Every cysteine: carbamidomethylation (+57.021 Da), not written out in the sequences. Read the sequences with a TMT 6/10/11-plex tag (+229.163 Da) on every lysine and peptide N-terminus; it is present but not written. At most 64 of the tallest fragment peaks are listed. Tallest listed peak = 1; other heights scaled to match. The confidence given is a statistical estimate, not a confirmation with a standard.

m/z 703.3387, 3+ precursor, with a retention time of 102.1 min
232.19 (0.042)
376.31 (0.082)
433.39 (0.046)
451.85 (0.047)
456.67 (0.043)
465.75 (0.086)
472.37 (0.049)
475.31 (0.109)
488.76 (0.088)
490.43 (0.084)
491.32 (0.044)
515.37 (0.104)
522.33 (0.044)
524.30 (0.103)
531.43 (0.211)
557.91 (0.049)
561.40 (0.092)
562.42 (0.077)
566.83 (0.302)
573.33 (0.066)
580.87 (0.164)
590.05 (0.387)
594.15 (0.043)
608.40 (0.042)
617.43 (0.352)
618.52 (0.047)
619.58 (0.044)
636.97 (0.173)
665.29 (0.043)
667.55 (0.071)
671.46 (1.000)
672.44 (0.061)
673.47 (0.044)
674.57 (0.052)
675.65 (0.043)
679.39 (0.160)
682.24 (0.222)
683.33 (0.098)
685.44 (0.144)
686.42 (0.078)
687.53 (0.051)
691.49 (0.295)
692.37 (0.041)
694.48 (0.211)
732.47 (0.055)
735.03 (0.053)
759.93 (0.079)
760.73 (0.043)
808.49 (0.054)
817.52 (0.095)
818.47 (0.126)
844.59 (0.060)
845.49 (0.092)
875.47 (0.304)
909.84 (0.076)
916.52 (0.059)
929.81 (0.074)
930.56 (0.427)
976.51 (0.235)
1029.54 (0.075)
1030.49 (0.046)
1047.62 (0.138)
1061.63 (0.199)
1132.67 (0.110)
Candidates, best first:
1. EITEN[+0.9840]LMATGDLDQDGR	very likely, 95%
Modified residues: deamidation on N5; Formula: C83[13C]4H143N22[15N]O35S; Matched intensity: 53%; Backbone bonds with an ion: 9 of 16; From protein: Plastin-2 (LCP1, P13796); Protein positions: 52-68; Organism: Homo sapiens; Neutral mass: 2106.994 Da; Order taken from the database: E1-I2, T3-N5, D11-D13, Q14-D15, G16-R17
Annotation:
ion	m/z
y2	232.19
b2	472.37
y4	475.31
y9++	488.76
y10-H2O++	515.37
y10++	524.30
b7++	531.43
b8-H2O++	557.91
b8++	566.83
y11-H2O++	580.87
y11++	590.05
b9-H2O++	608.40
b9++	617.43
b10-H2O++	636.97
y6-H2O	685.44
b11-H2O++	694.48
b13-H2O++	808.49
b5	817.52
y7	818.47
y8 or y16++	875.47
b6	930.56
y9	976.51
y10-H2O	1029.54
y10	1047.62
b7	1061.63
b8	1132.67

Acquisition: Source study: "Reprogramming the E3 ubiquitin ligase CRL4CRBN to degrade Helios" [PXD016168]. Derived from Homo sapiens. The sample: run type: fraction series; strain: Jurkat; material: cells; health: T-cell acute lymphoblastic leukemia cell line; time: 4 hours; tmt channels: vehicle (DMSO) x3, ALV1 1 µM, ALV2 1 µM; fraction: 18. The protein sample was treated with trypsin for digestion. Acquired on Orbitrap Fusion Lumos with CID. The fragment scans are low resolution (about ±0.5 m/z).